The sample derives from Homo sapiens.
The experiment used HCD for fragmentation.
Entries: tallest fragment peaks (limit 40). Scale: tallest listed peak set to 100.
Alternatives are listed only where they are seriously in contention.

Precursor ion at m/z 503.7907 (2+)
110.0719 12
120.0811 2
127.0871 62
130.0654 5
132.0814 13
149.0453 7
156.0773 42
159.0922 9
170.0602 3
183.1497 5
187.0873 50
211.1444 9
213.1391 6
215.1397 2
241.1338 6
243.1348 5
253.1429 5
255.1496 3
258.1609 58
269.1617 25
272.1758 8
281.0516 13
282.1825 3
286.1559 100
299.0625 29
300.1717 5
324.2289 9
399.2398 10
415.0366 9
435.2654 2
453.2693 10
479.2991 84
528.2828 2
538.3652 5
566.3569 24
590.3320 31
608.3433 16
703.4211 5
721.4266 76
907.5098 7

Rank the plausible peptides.
VWLEPLLH (confidence 99%)

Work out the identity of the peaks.
110.0719  imm. H
156.0773  y1
159.0922  imm. W
183.1497  int(PL-CO)
211.1444  int(PL)
215.1397  int(LE-CO)
243.1348  int(LE)
258.1609  a2
269.1617  y2
272.1758  int(WL-CO)
286.1559  b2
300.1717  int(WL)
324.2289  int(PLL)
399.2398  b3
453.2693  int(LEPL)
479.2991  y4
528.2828  b4
590.3320  y5-H2O
608.3433  y5
703.4211  y6-H2O
721.4266  y6
907.5098  y7

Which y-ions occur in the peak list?
y1, y2, y4, y5, y6 and y7.

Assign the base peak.
The signal at m/z 286.1559 is annotated b2: the first 2 residues (VW), charge 1+.

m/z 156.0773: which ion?
At m/z 156.0773: y1, corresponding to the last residue (H), charge 1+.

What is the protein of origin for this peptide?
Inactive polypeptide N-acetylgalactosaminyltransferase-like protein 5 (GALNTL5, Q7Z4T8), residues 235 to 242.